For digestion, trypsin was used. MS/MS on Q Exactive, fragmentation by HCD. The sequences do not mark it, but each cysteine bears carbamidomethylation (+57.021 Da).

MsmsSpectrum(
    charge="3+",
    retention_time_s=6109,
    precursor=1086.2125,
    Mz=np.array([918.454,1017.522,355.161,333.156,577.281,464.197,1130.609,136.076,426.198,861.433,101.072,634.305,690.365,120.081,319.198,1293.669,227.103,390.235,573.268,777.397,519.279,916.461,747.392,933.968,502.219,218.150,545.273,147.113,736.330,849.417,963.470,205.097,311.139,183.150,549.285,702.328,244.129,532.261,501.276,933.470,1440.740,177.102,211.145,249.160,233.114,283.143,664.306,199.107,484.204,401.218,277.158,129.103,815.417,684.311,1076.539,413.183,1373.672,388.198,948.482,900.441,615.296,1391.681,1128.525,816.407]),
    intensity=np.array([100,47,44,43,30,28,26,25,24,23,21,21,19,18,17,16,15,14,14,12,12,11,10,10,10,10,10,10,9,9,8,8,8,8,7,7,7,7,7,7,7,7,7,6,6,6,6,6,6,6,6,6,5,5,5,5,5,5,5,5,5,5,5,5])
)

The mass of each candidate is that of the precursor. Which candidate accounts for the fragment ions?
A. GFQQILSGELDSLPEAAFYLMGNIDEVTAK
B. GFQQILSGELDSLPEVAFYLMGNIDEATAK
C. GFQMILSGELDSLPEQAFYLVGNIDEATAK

GFQMILSGELDSLPEQAFYLVGNIDEATAK, choice C.

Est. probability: 99%
Annotation:
101.072,imm Q
120.081,imm F
129.103,y1-18
136.076,imm Y
147.113,y1
177.102,a2
183.150,internal LP-28
199.107,internal PE-28
205.097,b2
211.145,internal LP
218.150,y2
227.103,internal PE
244.129,internal ATA
249.160,internal YL-28
277.158,internal YL
283.143,internal FY-28
311.139,internal FY
319.198,y3
333.156,b3
355.161,internal PEQ
390.235,y4
426.198,internal PEQA
464.197,b4
519.279,y5
549.285,a5
573.268,internal PEQAF
577.281,b5
634.305,y6
690.365,b6
736.330,internal PEQAFY
747.392,y7
777.397,b7
816.407,b8-18
861.433,y8
900.441,y9-18
918.454,y9
933.470,y17(2+)
933.968,y17(2+)+i
963.470,b9
1017.522,y10
1076.539,b10
1130.609,y11
1293.669,y12
1373.672,b13-18
1391.681,b13
1440.740,y13